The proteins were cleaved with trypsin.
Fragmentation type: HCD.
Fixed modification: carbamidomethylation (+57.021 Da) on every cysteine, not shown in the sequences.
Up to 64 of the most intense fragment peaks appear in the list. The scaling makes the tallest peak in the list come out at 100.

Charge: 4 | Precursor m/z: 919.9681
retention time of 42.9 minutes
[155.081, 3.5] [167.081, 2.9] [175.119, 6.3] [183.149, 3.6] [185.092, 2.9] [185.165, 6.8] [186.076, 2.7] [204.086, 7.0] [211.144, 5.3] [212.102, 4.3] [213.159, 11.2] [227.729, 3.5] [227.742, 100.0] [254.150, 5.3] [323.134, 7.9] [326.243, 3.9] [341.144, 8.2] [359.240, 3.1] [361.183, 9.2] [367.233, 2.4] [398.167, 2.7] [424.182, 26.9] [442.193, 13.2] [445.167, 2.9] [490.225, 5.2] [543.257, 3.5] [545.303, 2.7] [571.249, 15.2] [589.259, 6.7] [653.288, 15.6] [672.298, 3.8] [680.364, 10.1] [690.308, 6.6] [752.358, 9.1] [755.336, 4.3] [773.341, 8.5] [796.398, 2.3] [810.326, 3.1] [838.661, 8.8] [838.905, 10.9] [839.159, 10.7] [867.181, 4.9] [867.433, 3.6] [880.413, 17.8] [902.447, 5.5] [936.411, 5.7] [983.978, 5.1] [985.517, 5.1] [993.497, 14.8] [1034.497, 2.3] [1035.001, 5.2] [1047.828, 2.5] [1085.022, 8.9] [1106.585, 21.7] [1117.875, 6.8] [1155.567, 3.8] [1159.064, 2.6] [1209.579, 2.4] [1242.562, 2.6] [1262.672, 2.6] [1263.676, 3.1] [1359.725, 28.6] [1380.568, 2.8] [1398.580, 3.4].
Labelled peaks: 175.119 [y1]; 359.240 [y3]; 545.303 [y5]; 985.517 [y9]; 796.398 [y15++]; 1047.828 [y30+++]; 1117.875 [y32+++]; 838.661 [y32++++]; 1155.567 [y33+++]; 213.159 [b2]; 326.243 [b3]; 185.165 [a2]; 838.905 [y32++++ isotope]; 839.159 [y32++++ 2nd isotope]
Candidate: IVIPLIEEASKPESSNYGASSSSTMIGFHVADALR 90%
PTMs: none
Elemental formula: C161H258N42O54S
Monoisotopic mass: 3675.8454 Da
Explained intensity: 16%
Bonds covered: 8 of 34
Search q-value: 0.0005
Neutral mass: 3675.843 Da
Order taken from the database: I1-V2, P4-L5, I6-S20, S21-I26, G27-V30, A31-D32, A33-L34